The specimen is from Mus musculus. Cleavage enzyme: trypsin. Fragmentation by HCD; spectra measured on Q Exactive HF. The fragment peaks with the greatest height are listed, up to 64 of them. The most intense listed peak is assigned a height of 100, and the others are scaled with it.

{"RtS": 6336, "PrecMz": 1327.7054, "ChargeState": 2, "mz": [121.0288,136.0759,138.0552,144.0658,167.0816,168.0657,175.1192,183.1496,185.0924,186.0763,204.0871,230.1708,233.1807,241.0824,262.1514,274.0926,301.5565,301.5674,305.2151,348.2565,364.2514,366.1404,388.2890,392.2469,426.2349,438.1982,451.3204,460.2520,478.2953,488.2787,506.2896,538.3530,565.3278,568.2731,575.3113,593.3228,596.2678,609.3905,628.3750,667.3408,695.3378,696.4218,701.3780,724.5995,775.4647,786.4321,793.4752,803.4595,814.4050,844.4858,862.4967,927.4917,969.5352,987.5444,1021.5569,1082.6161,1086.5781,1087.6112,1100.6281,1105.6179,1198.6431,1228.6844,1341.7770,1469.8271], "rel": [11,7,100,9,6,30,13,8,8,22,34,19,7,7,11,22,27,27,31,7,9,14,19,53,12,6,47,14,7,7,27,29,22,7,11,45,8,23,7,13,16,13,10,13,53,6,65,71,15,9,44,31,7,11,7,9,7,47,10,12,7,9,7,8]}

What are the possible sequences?
[TMTpro]-SNSPLPSIQLQPQS[Phospho]PSASK[TMTpro]
Confidence: secure

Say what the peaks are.
y1 (451.3204), y2 (538.3530), y3 (609.3905), y4 (696.4218), y5 (793.4752), b1 (392.2469), b2 (506.2896), b3 (593.3228), b5 (803.4595), b7 (987.5444), b8 (1100.6281), b9 (1228.6844), b10 (1341.7770), b11 (1469.8271), y5-H2O (775.4647), y6-H3PO4 (862.4967), y8-H3PO4 (1087.6112), b2-H2O (488.2787), b3-H2O (575.3113), b5-NH3 (786.4321), b7-H2O (969.5352), b8-H2O (1082.6161), a1 (364.2514), a2 (478.2953), a3 (565.3278), int SP-H2O (167.0816), int SP (185.0924), int PSIQ (426.2349), whole tag (305.2151)

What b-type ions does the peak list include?
b1, b2, b3, b5, b7, b8, b9, b10 and b11.

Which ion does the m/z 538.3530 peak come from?
You are looking at y2 at m/z 538.3530, which corresponds to the last 2 residues (SK), charge 1+.